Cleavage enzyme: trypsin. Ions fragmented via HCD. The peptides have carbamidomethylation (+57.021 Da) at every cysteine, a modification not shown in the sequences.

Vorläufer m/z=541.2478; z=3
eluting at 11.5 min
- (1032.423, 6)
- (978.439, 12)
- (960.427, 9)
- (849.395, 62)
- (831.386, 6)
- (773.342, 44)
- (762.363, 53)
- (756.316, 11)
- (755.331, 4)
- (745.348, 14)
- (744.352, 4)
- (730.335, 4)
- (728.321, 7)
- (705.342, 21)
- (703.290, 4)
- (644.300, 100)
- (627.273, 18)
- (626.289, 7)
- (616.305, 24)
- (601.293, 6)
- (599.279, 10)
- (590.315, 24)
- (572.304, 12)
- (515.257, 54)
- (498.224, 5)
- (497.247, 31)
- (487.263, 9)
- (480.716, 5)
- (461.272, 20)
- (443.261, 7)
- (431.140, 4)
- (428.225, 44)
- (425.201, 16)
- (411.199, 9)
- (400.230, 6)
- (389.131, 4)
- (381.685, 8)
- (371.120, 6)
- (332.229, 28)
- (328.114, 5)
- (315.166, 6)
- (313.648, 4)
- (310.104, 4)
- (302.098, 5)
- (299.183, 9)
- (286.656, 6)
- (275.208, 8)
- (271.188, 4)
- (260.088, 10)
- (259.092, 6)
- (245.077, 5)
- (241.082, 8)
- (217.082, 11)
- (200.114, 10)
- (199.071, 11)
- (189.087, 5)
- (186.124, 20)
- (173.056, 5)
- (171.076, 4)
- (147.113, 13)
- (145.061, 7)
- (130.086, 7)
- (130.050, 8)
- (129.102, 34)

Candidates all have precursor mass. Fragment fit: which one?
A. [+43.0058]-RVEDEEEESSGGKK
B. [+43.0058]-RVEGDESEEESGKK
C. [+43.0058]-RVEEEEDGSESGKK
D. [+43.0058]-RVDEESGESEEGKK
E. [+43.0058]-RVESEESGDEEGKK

E, peptide [+43.0058]-RVESEESGDEEGKK. The counts of b and y ions that match are 7 for A, 6 for B, 6 for C, 8 for D and 18 for E.

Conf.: confident
Ion assignments:
147.113	y_1
275.208	y_2
332.229	y_3
461.272	y_4
590.315	y_5
705.342	y_6
762.363	y_7
381.685	y_7(2+)
849.395	y_8
425.201	y_8(2+)
978.439	y_9
200.114	b_1
299.183	b_2
428.225	b_3
515.257	b_4
644.300	b_5
773.342	b_6
1032.423	b_9
129.102	y_1-H2O
130.086	y_1-NH3
443.261	y_4-H2O
572.304	y_5-H2O
286.656	y_5-H2O(2+)
744.352	y_7-H2O
831.386	y_8-H2O
960.427	y_9-H2O
480.716	y_9-H2O(2+)
411.199	b_3-NH3
497.247	b_4-H2O
626.289	b_5-H2O
627.273	b_5-NH3
313.648	b_5-H2O(2+)
755.331	b_6-H2O
756.316	b_6-NH3
271.188	a_2
400.230	a_3
487.263	a_4
616.305	a_5
745.348	a_6
145.061	int SG
173.056	int GD
186.124	int GK
189.087	int ES-CO
199.071	int ES-H2O
217.082	int ES
241.082	int EE-H2O
245.077	int DE
259.092	int EE
260.088	int SGD
302.098	int GDE
315.166	int EGK
389.131	int ESGD
431.140	int GDEE